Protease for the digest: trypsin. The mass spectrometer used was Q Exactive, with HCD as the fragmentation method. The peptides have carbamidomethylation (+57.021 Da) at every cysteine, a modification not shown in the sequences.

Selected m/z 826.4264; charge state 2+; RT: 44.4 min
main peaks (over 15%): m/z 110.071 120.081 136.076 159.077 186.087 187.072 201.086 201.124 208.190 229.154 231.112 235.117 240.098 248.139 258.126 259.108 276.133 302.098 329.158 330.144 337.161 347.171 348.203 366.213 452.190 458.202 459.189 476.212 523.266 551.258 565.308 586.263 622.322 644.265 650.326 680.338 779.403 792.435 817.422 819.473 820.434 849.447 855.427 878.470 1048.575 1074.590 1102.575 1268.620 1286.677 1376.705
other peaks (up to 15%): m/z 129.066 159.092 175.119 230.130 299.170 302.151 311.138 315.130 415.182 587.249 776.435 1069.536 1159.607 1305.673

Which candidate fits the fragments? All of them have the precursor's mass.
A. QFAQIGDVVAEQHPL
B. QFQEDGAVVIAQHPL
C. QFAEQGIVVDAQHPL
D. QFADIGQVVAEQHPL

Answer: C (QFAEQGIVVDAQHPL).

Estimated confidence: 99%
Peak identities:
229.154 y(2)
366.213 y(3)
565.308 y(5)
680.338 y(6)
779.403 y(7)
878.470 y(8)
1048.575 y(10)
1305.673 y(12)
1376.705 y(13)
276.133 b(2)
347.171 b(3)
476.212 b(4)
348.203 y(3)-18
1159.607 y(11)-17
258.126 b(2)-18
259.108 b(2)-17
329.158 b(3)-18
330.144 b(3)-17
458.202 b(4)-18
459.189 b(4)-17
586.263 b(5)-18
587.249 b(5)-17
644.265 b(6)-17
855.427 b(8)-18
1069.536 b(10)-18
1268.620 b(12)-18
248.139 a(2)
817.422 parent-18(2+)
159.077 DA-28 internal
186.087 QG internal
187.072 DA internal
201.086 AE internal
235.117 HP internal
299.170 QGI internal
315.130 EQG internal
337.161 AQH internal
452.190 DAQH internal
110.071 immonium H
120.081 immonium F